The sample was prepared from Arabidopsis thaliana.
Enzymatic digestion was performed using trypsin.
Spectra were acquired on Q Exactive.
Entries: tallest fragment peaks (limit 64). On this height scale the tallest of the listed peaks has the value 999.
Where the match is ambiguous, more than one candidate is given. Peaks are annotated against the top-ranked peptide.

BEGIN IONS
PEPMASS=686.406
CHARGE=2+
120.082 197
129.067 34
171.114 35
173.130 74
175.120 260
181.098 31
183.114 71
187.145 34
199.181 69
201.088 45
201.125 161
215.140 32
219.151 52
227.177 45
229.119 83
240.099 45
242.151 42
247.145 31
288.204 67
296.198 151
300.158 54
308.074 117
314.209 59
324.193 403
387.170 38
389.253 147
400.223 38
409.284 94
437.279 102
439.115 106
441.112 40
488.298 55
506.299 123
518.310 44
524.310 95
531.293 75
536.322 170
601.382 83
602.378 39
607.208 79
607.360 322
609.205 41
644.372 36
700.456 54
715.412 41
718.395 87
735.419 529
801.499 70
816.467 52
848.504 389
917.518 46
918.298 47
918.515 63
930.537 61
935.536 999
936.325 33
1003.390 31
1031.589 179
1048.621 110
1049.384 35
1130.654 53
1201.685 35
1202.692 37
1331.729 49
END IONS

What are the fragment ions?
120.082 imm. F, 173.130 LS-CO internal, 175.120 y1, 183.114 a2, 187.145 TL-CO internal, 199.181 LL-CO internal, 201.125 LS internal, 215.140 TL internal, 227.177 LL internal, 242.151 LQ internal, 288.204 y2, 296.198 a3, 314.209 LLS internal, 324.193 b3, 389.253 y3, 400.223 SLQA internal, 409.284 a4, 437.279 b4, 506.299 b5-H2O, 518.310 y4-H2O, 524.310 b5, 536.322 y4, 607.360 y5, 718.395 y6-NH3, 735.419 y6, 848.504 y7, 917.518 y8-H2O, 918.515 y8-NH3, 935.536 y8, 1031.589 y9-NH3, 1048.621 y9

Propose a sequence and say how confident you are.
(-17.03)-QVLLSLQAFTLR
ID confidence: 99%